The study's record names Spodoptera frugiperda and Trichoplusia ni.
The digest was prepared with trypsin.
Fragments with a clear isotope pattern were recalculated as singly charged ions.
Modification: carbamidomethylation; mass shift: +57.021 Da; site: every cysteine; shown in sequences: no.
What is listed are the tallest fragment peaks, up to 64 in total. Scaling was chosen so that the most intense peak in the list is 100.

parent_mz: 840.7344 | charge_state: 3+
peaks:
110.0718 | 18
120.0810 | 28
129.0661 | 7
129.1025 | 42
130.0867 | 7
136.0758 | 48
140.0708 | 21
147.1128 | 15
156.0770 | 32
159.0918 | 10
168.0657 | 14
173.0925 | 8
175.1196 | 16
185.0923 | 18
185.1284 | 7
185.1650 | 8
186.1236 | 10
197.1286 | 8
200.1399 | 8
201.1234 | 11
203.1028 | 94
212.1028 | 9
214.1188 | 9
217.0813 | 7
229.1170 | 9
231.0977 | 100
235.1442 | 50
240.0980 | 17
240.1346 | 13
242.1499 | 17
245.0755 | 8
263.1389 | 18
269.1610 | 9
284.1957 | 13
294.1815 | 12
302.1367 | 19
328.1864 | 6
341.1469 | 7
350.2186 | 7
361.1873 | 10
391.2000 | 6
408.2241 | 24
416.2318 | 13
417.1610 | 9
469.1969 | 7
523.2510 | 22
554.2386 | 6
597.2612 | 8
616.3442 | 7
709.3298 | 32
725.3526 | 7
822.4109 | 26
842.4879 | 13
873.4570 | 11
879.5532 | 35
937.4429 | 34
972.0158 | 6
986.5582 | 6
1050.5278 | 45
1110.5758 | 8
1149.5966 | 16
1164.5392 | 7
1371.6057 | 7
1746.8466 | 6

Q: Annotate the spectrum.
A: b2 = 231.0977 | a2 = 203.1028 | y8 = 1050.5278 | y1-H2O = 129.1025 | y7 = 937.4429 | y5 = 709.3298 | imm(F) = 120.0810 | y6 = 822.4109 | y3 = 408.2241 | y4 = 523.2510 | b3 = 302.1367 | y9 = 1149.5966 | y1 = 147.1128 | y2 = 294.1815 | int(LD-CO) = 201.1234 | imm(W) = 159.0918 | int(PN) = 212.1028 | int(EATD) = 417.1610 | int(LD) = 229.1170 | int(AT) = 173.0925 | int(PNEQQ) = 597.2612 | int(DE) = 245.0755 | int(PNE) = 341.1469 | b12 = 1371.6057 | int(TD) = 217.0813 | y1-NH3 = 130.0867 | y3-NH3 = 391.2000 | int(VLD) = 328.1864

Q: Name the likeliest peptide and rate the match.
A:
1. TEATDEKPNEQQVLDIWDNFK: 0.99